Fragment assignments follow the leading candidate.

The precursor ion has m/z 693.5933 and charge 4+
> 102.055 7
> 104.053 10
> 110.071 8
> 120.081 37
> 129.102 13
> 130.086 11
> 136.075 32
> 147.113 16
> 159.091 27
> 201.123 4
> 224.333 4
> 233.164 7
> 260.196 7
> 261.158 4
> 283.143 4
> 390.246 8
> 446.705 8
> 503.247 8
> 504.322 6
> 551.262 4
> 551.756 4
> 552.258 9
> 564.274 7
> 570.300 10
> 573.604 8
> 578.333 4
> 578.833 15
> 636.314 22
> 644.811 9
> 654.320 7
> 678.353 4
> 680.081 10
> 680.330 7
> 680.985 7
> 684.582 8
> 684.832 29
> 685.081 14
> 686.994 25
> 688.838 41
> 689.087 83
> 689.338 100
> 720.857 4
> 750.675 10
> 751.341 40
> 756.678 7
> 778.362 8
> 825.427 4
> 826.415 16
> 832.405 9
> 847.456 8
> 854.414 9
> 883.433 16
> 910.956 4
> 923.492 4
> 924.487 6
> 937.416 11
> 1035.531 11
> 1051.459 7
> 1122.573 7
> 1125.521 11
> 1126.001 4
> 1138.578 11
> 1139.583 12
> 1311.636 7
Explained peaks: 147.113: y1 +K, 260.196: y2 +I, 504.322: y4 +ML, 847.456: y7 +DLD, 1035.531: y9 +ST, 1311.636: y11 +FE, 826.415: y14^2+ +PDK, 883.433: y15^2+ +N, 832.405: y21^3+, 446.705: b7^2+, 503.247: b8^2+ +L, 129.102: y1-H2O, 130.086: y1-NH3, 551.262: b9-H2O^2+, 551.756: b9-NH3^2+, 1125.521: b19-NH3^2+, 688.838: precursor-H2O^4+, 689.087: precursor-NH3^4+, 102.055: imm. E, 104.053: imm. M, 110.071: imm. H, 120.081: imm. F, 552.258: b9-NH3^2+ isotope, 689.338: precursor-NH3^4+ isotope
Shortlist:
  QFDHLNHLNPDKFESTDLDMLIK isolated at M+1 90%
Elemental formula: C123H188N32O39S; Theoretical neutral mass: 2769.3432 Da; Organism: Homo sapiens; Precursor neutral mass: 2770.344 Da (M+1 peak); Residues whose order the peaks leave open: Q1-F2, D3-H7, P10-K12, F13-E14, S15-T16, D17-D19, M20-L21

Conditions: Organism(s): Homo sapiens. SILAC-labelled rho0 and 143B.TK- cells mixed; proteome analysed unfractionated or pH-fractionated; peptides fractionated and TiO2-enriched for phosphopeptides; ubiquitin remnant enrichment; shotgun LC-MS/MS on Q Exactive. Experimental condition: material: cells; strain: 143B.TK- and its rho0 derivative (mixed); method: SILAC labelling, Q Exactive; silac mix: rho0 cells versus parental 143B.TK- cells; fraction: pH 4. The peptides result from digestion with trypsin. Fragmentation by HCD.